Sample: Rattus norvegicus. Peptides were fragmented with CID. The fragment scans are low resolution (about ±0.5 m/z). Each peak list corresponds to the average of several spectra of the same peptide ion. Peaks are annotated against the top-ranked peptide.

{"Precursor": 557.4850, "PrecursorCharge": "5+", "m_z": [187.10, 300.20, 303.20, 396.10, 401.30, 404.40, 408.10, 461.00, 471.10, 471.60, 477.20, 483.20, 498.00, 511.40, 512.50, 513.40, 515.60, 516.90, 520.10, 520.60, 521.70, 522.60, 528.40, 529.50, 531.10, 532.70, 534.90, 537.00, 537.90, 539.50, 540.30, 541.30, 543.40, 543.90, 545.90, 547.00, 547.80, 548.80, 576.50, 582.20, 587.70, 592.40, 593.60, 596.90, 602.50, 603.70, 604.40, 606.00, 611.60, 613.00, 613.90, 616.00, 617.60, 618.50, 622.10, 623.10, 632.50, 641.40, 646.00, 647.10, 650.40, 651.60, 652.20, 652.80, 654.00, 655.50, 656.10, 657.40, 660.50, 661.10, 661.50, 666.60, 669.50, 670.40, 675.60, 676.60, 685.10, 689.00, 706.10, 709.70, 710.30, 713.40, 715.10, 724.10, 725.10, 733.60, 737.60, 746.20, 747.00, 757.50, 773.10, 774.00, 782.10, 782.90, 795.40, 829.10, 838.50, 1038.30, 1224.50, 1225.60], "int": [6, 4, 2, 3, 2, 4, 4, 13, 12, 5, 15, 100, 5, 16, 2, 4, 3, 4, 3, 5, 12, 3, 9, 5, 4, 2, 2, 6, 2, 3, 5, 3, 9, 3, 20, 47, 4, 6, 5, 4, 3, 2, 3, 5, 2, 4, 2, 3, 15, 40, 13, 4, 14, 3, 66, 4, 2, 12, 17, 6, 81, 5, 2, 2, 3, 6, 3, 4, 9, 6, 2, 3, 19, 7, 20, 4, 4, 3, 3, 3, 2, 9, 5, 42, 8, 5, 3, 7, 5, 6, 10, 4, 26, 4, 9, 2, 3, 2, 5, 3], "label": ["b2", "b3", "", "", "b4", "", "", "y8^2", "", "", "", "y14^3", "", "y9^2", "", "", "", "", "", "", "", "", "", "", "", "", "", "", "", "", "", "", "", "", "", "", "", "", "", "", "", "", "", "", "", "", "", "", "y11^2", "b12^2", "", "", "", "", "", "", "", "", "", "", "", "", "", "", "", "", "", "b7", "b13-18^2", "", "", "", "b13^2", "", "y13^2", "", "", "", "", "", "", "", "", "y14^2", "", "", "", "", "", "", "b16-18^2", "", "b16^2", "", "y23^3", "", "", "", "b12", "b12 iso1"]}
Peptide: DALTNAASHLDDLPGALSTLSDLHAHK
Conf.: 99%
Competing matches: none in contention
Modifications: none | Formula: C119H191N35O42 | Explained intensity: 36% | Bond coverage: 10 of 26 | Order not shown by the fragments: D1-A2, N5-A7, S8-D12, G15-A16, L17-S18, L20-K27